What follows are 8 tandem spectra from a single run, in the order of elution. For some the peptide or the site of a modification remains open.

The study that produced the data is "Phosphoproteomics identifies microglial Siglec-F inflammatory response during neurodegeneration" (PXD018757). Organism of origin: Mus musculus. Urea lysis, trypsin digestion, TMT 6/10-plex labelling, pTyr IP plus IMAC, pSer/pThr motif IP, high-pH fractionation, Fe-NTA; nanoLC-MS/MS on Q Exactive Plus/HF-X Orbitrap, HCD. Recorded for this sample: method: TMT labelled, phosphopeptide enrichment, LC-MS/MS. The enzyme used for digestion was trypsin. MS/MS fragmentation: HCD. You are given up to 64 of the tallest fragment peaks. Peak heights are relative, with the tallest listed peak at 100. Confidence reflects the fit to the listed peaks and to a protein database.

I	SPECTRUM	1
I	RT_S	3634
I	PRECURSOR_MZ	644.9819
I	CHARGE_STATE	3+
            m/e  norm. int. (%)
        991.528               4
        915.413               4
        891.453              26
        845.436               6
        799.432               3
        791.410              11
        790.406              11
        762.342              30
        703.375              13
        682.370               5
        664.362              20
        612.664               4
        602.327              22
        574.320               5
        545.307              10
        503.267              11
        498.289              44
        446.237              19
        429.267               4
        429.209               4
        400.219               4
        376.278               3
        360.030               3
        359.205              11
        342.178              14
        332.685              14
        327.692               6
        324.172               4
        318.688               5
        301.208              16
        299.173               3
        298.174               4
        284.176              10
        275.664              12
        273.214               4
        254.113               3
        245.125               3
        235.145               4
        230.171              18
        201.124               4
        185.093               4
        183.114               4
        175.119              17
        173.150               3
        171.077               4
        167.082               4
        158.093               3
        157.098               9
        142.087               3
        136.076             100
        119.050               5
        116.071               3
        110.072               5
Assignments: y1 (175.119) | y3 (359.205) | y4 (446.237) | y5 (545.307) | y6 (602.327) | y7 (703.375) | y8 (790.406) | y9 (891.453) | b1 (301.208) | b2 (429.267) | y1-NH3 (158.093) | y2-NH3 (245.125) | y3-NH3 (342.178) | y4-NH3 (429.209) | b3-H3PO4 (498.289) | b5-H3PO4 (682.370) | b5-H2O (762.342) | b6-H3PO4 (845.436) | a1 (273.214) | GV internal (157.098) | PS-H2O internal (167.082) | VT-H2O internal (183.114) | PS internal (185.093) | VT internal (201.124) | immonium Y (136.076) | tag ion (230.171) | y8 iso1 (791.410)
Assignment: [TMT6plex]-AQS[Phospho]PSYVTSTGVSPSR
P(correct): 0.99
Protein: Plakophilin-4 (Pkp4, Q68FH0)
Location: 218-233
Neutral mass: 1931.924 Da
Residues whose order the peaks leave open: S3-V7, P14-S15

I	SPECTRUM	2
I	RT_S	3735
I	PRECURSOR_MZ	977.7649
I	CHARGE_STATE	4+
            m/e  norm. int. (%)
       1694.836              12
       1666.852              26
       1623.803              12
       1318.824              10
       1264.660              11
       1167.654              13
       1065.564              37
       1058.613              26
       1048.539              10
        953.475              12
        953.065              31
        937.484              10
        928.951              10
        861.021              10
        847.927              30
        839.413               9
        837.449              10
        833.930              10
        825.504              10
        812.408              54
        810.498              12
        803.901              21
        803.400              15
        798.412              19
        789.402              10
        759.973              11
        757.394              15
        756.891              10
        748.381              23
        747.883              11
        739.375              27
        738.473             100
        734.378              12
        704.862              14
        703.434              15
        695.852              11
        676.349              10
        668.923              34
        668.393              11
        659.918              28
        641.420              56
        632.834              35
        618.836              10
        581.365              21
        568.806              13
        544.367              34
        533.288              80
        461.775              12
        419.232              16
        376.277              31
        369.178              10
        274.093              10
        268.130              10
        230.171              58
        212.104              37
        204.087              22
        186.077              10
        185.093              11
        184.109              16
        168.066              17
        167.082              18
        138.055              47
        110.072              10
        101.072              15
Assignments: y1 (376.277) | y3 (544.367) | y4 (641.420) | y5 (738.473) | y6 (825.504) | y9^2 (668.923) | b5 (837.449) | b5^2 (419.232) | b7 (1065.564) | b7^2 (533.288) | b8^2 (568.806) | b9 (1264.660) | b9^2 (632.834) | b10^2 (676.349) | b11^2 (704.862) | b12^2 (748.381) | b13 (1623.803) | b13^2 (812.408) | b14 (1694.836) | b14^2 (847.927) | b16^2 (953.475) | y9-H2O (1318.824) | y9-H2O^2 (659.918) | y10-H3PO4^2 (703.434) | y11-H3PO4^2 (759.973) | y12-H3PO4^2 (810.498) | y13-H3PO4^2 (861.021) | y15-H3PO4^2 (953.065) | y17-H3PO4^2 (1058.613) | b7-NH3 (1048.539) | b11-H2O^2 (695.852) | b12-H2O^2 (739.375) | b13-H2O^2 (803.400) | b13-NH3^2 (803.901) | b14-NH3^2 (839.413) | a14 (1666.852) | PS-H2O internal (167.082) | PN-CO internal (184.109) | PS internal (185.093) | PN internal (212.104) | immonium Q (101.072) | immonium H (110.072) | tag ion (230.171)
Assignment: [TMT6plex]-REHANIDAQSGSQAPNPSTTIS[Phospho]PGK[TMT6plex]SPPPAK[TMT6plex]
P(correct): 0.80
Close rivals: [TMT6plex]-REHANIDAQSGSQAPNPSTTISPGK[TMT6plex]S[Phospho]PPPAK[TMT6plex] (0.15)
Protein: NAD-dependent protein deacetylase sirtuin-2 (Sirt2, Q8VDQ8)
Location: 347-377
Neutral mass: 3907.030 Da

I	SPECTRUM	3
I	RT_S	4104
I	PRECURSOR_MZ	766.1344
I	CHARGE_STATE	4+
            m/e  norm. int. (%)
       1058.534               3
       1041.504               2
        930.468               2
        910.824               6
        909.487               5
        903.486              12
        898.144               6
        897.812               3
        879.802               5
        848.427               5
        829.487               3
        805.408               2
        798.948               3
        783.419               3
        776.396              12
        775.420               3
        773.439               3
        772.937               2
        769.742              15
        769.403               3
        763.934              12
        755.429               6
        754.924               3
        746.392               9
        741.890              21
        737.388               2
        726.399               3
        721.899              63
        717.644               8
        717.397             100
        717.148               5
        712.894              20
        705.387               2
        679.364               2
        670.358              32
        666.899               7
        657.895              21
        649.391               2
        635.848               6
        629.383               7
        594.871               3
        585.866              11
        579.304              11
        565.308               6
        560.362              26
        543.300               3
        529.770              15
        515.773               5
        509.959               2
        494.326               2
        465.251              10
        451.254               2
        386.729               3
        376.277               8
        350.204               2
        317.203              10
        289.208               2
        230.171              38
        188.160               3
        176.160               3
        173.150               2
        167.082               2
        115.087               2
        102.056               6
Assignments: y1 (376.277) | y3 (560.362) | b1 (317.203) | b3 (543.300) | b4^2 (350.204) | b6^2 (465.251) | b7 (1058.534) | b7^2 (529.770) | b8^2 (579.304) | b9^2 (635.848) | y4-H3PO4 (629.383) | y7-H3PO4^2 (585.866) | y9-H3PO4^2 (657.895) | y11-H3PO4^2 (763.934) | b5-NH3 (783.419) | b7-NH3 (1041.504) | b10-H3PO4^2 (670.358) | b12-H3PO4^2 (776.396) | b14-H3PO4^2 (848.427) | a1 (289.208) | immonium E (102.056) | tag ion (230.171)
Assignment: [TMT6plex]-SPERTEEVLS[Phospho]PDGSPSK[TMT6plex]S[Phospho]PSK[TMT6plex]
P(correct): 0.90
Protein: Gamma-adducin (Add3, Q9QYB5)
Location: 664-684
Neutral mass: 3060.508 Da
Residues whose order the peaks leave open: P2-E3, T5-E6, S10-S18, P19-S20

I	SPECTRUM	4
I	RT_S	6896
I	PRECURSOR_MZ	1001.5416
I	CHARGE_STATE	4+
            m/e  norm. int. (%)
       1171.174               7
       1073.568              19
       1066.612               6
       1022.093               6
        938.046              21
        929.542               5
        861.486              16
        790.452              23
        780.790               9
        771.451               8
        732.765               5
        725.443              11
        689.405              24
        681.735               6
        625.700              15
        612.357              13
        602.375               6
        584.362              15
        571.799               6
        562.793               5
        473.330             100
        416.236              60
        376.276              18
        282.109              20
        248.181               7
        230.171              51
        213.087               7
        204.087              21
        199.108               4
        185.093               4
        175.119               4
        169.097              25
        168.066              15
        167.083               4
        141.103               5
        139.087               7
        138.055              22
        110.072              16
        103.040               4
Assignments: y1 (376.276) | y2 (473.330) | y3 (602.375) | y4 (689.405) | y5 (790.452) | y6 (861.486) | y8 (1073.568) | b2 (416.236) | b4 (612.357) | b5 (725.443) | b8 (1066.612) | b13^2 (938.046) | b13^3 (625.700) | b15^2 (1022.093) | b15^3 (681.735) | b18^3 (780.790) | y3-H2O (584.362) | y9-H3PO4^2 (571.799) | b13-NH3^2 (929.542) | PA-CO internal (141.103) | PS-H2O internal (167.083) | PA internal (169.097) | PS internal (185.093) | PT internal (199.108) | DP internal (213.087) | immonium H (110.072) | tag ion (230.171)
Assignment: [TMT6plex]-ADPVLLNNHSNLK[TMT6plex]PAPTVPAAPSS[Phospho]PDATSEPK[TMT6plex]
P(correct): 0.75
Close rivals: [TMT6plex]-ADPVLLNNHSNLK[TMT6plex]PAPTVPAAPS[Phospho]SPDATSEPK[TMT6plex] (0.10); [TMT6plex]-ADPVLLNNHSNLK[TMT6plex]PAPT[Phospho]VPAAPSSPDATSEPK[TMT6plex] (0.05)
Protein: Cell cycle exit and neuronal differentiation protein 1 (Cend1, Q9JKC6)
Location: 67-98
Neutral mass: 4002.137 Da

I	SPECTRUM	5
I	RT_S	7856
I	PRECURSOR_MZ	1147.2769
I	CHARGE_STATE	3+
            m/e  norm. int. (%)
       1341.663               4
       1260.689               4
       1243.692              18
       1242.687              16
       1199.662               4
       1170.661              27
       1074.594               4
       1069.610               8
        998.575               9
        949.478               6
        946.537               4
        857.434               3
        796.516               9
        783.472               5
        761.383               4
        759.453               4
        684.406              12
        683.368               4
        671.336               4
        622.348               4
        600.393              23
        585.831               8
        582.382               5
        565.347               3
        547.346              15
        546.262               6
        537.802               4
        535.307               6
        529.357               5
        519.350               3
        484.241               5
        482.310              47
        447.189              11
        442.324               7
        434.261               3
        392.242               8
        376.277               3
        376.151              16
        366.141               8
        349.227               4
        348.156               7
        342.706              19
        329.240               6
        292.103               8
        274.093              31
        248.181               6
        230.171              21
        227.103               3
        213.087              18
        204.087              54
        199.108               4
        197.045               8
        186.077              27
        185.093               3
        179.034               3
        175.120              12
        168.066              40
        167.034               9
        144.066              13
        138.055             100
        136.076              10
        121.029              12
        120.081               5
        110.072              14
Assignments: y1 (175.120) | y4 (482.310) | y7 (857.434) | b1 (329.240) | b2 (442.324) | b3 (529.357) | b4 (600.393) | b6 (796.516) | b8 (998.575) | b9 (1069.610) | b10 (1170.661) | y5-H3PO4 (565.347) | y7-H3PO4 (759.453) | y12-H3PO4 (1242.687) | b4-H2O (582.382) | PDY internal (376.151) | PDYA internal (447.189) | PPTST internal (484.241) | PDYAV internal (546.262) | immonium Y (136.076) | tag ion (230.171) | y12-H3PO4 iso1 (1243.692)
Assignment: [TMT6plex]-VISAPVSDATPDYAVVTALPPTSTPPT[Phospho]PPLR
P(correct): 0.85
Close rivals: anything else (0.15)
Protein: Protein enabled homolog (Enah, Q03173)
Location: 289-319
Neutral mass: 3438.809 Da
Residues whose order the peaks leave open: P5-V6, S7-D8, P11-T24, P25-T27, P28-L30

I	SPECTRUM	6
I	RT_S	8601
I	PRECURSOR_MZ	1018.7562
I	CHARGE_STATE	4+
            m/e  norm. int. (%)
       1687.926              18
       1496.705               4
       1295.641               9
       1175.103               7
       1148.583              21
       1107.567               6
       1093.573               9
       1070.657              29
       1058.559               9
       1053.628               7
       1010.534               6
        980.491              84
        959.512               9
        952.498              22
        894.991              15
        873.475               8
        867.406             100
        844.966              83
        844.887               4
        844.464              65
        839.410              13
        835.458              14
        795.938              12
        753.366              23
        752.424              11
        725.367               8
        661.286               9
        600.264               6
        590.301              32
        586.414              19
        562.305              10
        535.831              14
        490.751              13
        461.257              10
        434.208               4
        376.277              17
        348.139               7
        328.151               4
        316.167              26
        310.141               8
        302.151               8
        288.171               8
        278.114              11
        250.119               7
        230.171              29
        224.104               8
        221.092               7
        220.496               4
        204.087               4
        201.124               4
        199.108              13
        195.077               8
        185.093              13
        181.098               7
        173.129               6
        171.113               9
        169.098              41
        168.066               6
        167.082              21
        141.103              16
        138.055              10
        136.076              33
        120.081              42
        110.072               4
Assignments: y1 (376.277) | y3 (586.414) | y8 (1070.657) | y8^2 (535.831) | y13^2 (752.424) | y14^2 (795.938) | y15 (1687.926) | y15^2 (844.464) | y16^2 (894.991) | y17^2 (959.512) | y19^2 (1058.559) | b3 (461.257) | b4 (590.301) | b5 (753.366) | b6 (867.406) | b7 (980.491) | b9 (1148.583) | b10 (1295.641) | y8-NH3 (1053.628) | y15-H2O^2 (835.458) | b12-NH3 (1496.705) | a4 (562.305) | a5 (725.367) | a6 (839.410) | a7 (952.498) | PA-CO internal (141.103) | PS-H2O internal (167.082) | PA internal (169.098) | PT-CO internal (171.113) | SL-CO internal (173.129) | PT-H2O internal (181.098) | PS internal (185.093) | PT internal (199.108) | SL internal (201.124) | YN-CO internal (250.119) | YN internal (278.114) | PTE-H2O internal (310.141) | PAF internal (316.167) | PTE internal (328.151) | immonium F (120.081) | immonium Y (136.076) | tag ion (230.171) | y15^2 iso1 (844.966)
Assignment: [TMT6plex]-SGSEYNLPAFMSLYS[Phospho]PTETPSGSSTTPSSGRPLK[TMT6plex]
P(correct): 0.60
Close rivals: [TMT6plex]-SGSEYNLPAFMS[Phospho]LYSPTETPSGSSTTPSSGRPLK[TMT6plex] (0.15); [TMT6plex]-SGSEYNLPAFMSLY[Phospho]SPTETPSGSSTTPSSGRPLK[TMT6plex] (0.10)
Protein: Protein bassoon (Bsn, O88737)
Location: 1159-1192
Neutral mass: 4070.996 Da

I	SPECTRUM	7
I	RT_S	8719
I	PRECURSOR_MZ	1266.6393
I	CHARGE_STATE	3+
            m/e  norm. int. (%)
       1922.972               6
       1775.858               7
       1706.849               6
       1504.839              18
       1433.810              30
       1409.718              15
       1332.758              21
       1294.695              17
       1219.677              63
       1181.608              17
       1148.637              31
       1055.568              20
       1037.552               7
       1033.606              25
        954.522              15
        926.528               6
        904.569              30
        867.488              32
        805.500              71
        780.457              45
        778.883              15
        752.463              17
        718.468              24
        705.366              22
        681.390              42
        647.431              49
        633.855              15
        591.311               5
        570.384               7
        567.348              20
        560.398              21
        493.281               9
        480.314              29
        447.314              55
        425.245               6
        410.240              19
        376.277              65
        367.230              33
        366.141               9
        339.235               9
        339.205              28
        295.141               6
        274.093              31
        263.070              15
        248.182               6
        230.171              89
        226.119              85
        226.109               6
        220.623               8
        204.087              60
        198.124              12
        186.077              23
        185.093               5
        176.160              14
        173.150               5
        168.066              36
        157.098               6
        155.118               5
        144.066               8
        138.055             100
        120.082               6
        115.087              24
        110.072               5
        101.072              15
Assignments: y1 (376.277) | y2 (447.314) | y3 (560.398) | y4 (647.431) | y5 (718.468) | y6 (805.500) | y7 (904.569) | y8 (1033.606) | y9 (1148.637) | y10 (1219.677) | y11 (1332.758) | y12 (1433.810) | y13 (1504.839) | b1 (367.230) | b2 (480.314) | b3 (567.348) | b4 (681.390) | b5 (780.457) | b6 (867.488) | b7 (954.522) | b8 (1055.568) | b6-H2O^2 (425.245) | b8-H2O (1037.552) | b10-H3PO4 (1181.608) | b10-H3PO4^2 (591.311) | b11-H3PO4 (1294.695) | b12-H3PO4 (1409.718) | b12-H3PO4^2 (705.366) | b13-H3PO4^2 (778.883) | a1 (339.235) | a5 (752.463) | a7 (926.528) | SP-CO internal (157.098) | SP internal (185.093) | PQ-CO internal (198.124) | PQ internal (226.119) | DM[Oxidation] internal (263.070) | PQL internal (339.205) | PQLA internal (410.240) | immonium Q (101.072) | immonium H (110.072) | tag ion (230.171)
Assignment: [TMT6plex]-HLSNVSSTGS[Phospho]IDM[Oxidation]VDSPQLATLADEVSASLAK[TMT6plex]
P(correct): 0.95
Protein: Microtubule-associated protein tau (Mapt, P10637)
Location: 699-730
Neutral mass: 3796.896 Da
Residues whose order the peaks leave open: G9-L19

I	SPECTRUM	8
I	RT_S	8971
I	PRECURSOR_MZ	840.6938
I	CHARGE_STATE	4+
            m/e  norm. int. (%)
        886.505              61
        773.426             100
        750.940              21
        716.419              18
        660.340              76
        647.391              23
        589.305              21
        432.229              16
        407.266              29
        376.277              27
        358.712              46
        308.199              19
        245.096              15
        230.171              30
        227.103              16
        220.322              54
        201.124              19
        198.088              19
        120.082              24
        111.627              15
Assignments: y1 (376.277) | y4 (647.391) | b3 (589.305) | b4 (660.340) | b5 (773.426) | b6 (886.505) | y5-H3PO4 (716.419) | y5-H3PO4^2 (358.712) | y6-H3PO4^2 (432.229) | SI internal (201.124) | PE internal (227.103) | PM[Oxidation] internal (245.096) | PPL internal (308.199) | PPLV internal (407.266) | tag ion (230.171)
Assignment: [TMT6plex]-ETEALLQSIGISPEPPLVPTPM[Oxidation]S[Phospho]PSSK[TMT6plex]
P(correct): 0.85
Close rivals: anything else (0.15)
Protein: Cytoplasmic dynein 1 intermediate chain 1 (Dync1i1, O88485)
Location: 58-84
Neutral mass: 3358.746 Da
Residues whose order the peaks leave open: E1-E3, Q7-S23, P24-S26